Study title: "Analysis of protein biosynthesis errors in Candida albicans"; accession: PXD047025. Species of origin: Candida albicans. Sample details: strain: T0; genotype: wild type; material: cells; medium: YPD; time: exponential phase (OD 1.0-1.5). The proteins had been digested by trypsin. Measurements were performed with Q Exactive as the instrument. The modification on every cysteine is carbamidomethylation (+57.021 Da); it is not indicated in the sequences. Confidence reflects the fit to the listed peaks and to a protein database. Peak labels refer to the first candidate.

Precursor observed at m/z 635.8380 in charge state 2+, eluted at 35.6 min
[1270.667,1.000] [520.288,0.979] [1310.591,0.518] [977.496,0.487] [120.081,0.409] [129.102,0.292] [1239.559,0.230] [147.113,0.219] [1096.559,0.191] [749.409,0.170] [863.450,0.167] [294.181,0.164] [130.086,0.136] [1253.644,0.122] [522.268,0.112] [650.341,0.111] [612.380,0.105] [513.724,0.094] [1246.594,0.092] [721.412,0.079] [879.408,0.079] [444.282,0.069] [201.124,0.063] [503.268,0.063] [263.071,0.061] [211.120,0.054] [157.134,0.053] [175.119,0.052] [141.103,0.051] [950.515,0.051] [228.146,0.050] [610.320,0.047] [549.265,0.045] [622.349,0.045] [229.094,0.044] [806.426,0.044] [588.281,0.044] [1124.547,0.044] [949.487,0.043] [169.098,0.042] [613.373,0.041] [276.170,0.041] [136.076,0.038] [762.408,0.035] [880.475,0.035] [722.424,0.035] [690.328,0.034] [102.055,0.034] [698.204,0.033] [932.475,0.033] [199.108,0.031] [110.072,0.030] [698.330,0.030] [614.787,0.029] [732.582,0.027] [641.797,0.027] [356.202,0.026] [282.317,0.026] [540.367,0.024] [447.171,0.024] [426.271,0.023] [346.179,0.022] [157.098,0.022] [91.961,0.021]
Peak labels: y1 at 147.113, y2 at 294.181, y5 at 522.268, b2 at 228.146, b3 at 356.202, b4 at 503.268, b5 at 650.341, b6 at 749.409, b7 at 806.426, b8 at 863.450, b9 at 977.496, b10 at 1124.547, y1-H2O at 129.102, y1-NH3 at 130.086, y2-H2O at 276.170, b2-NH3 at 211.120, a5 at 622.349, a6 at 721.412, precursor at 1270.667, internal GGN at 229.094, F immonium at 120.081
Peptide: ARQFFVGGNFK
How sure: high
Monoisotopic mass: 1269.6618 Da | Share of listed intensity explained: 50% | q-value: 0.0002 | From protein: Triosephosphate isomerase (TPI1, Q9P940) | Location: 2-12